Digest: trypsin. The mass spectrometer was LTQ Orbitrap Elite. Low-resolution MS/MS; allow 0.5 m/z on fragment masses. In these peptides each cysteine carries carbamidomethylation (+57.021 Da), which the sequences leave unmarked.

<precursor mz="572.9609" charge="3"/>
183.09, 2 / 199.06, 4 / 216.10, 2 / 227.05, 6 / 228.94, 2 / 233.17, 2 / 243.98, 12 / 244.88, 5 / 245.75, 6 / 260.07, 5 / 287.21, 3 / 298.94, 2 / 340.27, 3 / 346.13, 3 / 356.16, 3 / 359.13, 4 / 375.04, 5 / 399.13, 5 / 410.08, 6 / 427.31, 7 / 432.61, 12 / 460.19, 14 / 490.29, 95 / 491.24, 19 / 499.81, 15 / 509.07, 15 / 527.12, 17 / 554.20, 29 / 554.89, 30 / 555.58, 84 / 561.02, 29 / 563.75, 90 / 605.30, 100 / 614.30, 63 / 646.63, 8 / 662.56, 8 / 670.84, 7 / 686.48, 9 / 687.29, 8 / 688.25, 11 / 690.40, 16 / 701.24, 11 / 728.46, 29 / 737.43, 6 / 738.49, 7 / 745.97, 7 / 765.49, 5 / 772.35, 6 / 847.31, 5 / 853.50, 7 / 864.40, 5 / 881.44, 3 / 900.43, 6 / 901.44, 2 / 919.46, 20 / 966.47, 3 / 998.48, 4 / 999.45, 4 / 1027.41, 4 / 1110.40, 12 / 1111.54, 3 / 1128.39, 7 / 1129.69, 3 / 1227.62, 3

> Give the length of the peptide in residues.
Residue count: 14.

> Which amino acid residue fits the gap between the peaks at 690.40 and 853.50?
With a residue mass of 163.06, tyrosine (Y) matches the gap of 163.10.

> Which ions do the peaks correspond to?
ion	m/z
y(4)	490.29
y(4)++	245.75
y(6) +TV	690.40
y(7) +Y	853.50
y(7)++	427.31
y(8)++ +Y	509.07
y(12)++	737.43
b(2) +GW	243.98
b(3) +D	359.13
b(6) +ENV	701.24
b(7) +Y	864.40
b(7)++	432.61
b(8) +Y	1027.41
b(9) +T	1128.39
b(10) +V	1227.62
b(10)++	614.30
y(8)-H2O++	499.81
y(12)-H2O++	728.46
b(7)-NH3	847.31
b(9)-H2O	1110.40
b(9)-H2O++	555.58
b(10)-H2O++	605.30
a(2)	216.10
a(4)	460.19
y(4) iso1	491.24
b(9)-H2O iso1	1111.54

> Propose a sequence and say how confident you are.
GWDENVYYTVPLVR(+6)
ID confidence: 99%
Other possibilities: none

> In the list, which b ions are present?
b2, b3, b6, b7, b8, b9 and b10.